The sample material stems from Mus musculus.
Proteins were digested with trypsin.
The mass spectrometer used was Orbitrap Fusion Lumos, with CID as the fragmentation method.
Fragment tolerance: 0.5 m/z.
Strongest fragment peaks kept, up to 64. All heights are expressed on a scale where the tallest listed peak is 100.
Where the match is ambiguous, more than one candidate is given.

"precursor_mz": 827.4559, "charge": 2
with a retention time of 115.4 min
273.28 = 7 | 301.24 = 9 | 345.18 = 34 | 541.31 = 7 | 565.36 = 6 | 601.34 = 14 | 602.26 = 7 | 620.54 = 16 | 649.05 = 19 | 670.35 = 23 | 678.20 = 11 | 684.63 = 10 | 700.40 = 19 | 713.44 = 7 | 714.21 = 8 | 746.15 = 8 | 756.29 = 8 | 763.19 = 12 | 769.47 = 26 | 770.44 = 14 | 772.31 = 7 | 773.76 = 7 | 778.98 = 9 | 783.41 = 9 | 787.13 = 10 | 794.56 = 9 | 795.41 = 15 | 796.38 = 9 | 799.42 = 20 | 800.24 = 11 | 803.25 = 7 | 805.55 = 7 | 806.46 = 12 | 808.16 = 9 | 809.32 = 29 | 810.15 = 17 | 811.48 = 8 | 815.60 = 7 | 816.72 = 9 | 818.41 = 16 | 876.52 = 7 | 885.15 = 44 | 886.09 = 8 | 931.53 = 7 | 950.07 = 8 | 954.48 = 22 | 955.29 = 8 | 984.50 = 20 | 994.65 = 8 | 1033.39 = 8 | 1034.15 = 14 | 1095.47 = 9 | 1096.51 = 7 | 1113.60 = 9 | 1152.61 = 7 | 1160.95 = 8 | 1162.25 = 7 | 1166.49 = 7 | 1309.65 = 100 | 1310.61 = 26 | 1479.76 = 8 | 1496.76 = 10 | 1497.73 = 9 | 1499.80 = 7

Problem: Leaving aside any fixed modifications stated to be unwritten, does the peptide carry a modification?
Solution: Yes, a TMT 6/10/11-plex tag on the N-terminus.

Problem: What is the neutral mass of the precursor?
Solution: The expression (m/z − 1.00728) × 2 evaluates to 1652.897 Da.

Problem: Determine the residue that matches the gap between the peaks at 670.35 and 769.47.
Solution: Difference 99.12, in line with valine (V) (residue mass 99.07).

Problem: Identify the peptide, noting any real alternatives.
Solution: {"[+229.1629]-DPVEVGQPSEVLR": 0.98}

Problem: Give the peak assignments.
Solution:
345.18: b1
541.31: b3
670.35: b4
700.40: y6
769.47: b5
770.44: b5 iso1
811.48: y7-17
818.41: precursor-18(2+)
954.48: b7
955.29: b7 iso1
984.50: y9
1033.39: b8-18
1095.47: y10-18
1113.60: y10
1309.65: y12
1310.61: y12 iso1
1479.76: b12